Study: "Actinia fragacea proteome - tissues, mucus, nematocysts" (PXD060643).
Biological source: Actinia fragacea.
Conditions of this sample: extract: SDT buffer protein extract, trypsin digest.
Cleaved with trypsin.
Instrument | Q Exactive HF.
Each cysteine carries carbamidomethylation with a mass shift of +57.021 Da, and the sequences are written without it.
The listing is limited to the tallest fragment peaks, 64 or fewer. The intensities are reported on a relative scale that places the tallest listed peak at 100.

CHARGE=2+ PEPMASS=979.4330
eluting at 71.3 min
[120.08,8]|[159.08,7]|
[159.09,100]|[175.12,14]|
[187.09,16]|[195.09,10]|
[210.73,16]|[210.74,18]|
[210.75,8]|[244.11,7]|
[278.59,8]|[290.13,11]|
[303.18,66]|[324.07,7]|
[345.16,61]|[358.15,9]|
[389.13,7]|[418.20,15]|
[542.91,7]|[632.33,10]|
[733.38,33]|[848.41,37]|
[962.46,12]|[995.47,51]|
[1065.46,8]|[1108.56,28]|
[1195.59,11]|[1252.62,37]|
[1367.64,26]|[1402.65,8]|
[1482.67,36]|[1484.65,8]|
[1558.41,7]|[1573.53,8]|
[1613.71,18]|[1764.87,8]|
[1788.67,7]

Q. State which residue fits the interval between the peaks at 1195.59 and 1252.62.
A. The gap comes to 57.03. The residue that fits is glycine (G), residue mass 57.02.

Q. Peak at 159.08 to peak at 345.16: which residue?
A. The peaks are 186.08 apart, matching tryptophan (W) with residue mass 186.08.

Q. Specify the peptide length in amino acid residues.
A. The peptide has 17 residues.

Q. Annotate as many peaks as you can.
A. imm. W (159.09) | y(2) (303.18) | b(3) (345.16) | y(8) (995.47) | y(7) (848.41) | y(11) (1252.62) | y(13) (1482.67) | y(6) (733.38) | y(9) (1108.56) | y(12) (1367.64) | y(14) (1613.71) | y(3) (418.20) | y(1) (175.12) | y(10) (1195.59) | y(5) (632.33) | imm. F (120.08) | internal GW (244.11) | b(2) (159.08)

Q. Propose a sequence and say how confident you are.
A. TGWMDDGSLFDTTIDQR
Confidence: 99%
Alternatives: none in contention